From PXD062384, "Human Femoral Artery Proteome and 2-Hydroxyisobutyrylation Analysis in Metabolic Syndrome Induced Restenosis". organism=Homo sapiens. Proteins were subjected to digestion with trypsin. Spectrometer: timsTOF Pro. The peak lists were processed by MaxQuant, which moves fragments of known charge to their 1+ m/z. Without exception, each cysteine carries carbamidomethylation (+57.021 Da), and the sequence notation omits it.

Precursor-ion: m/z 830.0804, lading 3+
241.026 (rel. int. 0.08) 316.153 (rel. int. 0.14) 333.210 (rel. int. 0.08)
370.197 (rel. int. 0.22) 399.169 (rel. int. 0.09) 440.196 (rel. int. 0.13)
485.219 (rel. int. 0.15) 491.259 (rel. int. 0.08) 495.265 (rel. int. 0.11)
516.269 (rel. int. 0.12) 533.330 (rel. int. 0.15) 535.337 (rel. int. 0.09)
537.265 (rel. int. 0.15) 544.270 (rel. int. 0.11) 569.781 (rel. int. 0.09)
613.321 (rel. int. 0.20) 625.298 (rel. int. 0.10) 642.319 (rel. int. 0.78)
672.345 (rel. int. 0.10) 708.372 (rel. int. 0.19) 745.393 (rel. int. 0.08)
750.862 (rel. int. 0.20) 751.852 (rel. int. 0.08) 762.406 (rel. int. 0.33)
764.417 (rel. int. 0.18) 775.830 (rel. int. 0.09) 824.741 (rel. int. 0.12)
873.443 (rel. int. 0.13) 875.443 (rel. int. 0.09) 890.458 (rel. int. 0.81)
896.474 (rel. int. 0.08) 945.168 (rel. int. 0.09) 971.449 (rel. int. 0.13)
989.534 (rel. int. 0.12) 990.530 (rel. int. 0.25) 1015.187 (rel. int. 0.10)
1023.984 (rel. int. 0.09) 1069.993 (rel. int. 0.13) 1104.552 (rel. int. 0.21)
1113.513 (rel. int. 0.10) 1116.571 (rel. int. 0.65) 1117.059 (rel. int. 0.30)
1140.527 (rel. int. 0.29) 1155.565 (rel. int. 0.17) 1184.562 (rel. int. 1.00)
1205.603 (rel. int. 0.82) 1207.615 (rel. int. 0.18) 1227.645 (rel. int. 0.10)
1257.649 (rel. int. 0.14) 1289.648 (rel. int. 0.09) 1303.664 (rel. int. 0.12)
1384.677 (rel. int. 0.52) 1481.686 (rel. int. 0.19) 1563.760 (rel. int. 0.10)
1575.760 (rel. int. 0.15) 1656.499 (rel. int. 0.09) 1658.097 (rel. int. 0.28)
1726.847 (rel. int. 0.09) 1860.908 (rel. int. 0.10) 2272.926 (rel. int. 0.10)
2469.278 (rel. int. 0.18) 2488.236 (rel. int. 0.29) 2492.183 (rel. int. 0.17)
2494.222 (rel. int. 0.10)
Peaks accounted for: 333.210 y3 | 533.330 y5 | 762.406 y7 | 890.458 y8 | 989.534 y9 | 495.265 y9^2+ | 1104.552 y10 | 1205.603 y11 | 1563.760 y14 | 1116.571 y20^2+ | 370.197 b3 | 485.219 b4 | 613.321 b5 | 1184.562 b10 | 642.319 b11^2+ | 1384.677 b12 | 1726.847 b15 | 873.443 y8-17 | 544.270 y10-17^2+ | 1481.686 b13-18 | 1069.993 b19-17^2+ | 1113.513 b20-17^2+ | 2488.236 prec | 316.153 int VTD
Sequence: (+26)-TEIDKPSQMQVTDVQDNSISVK
ID confidence: favoured, 75%
Close rivals: none
Neutral mass: 2487.219 Da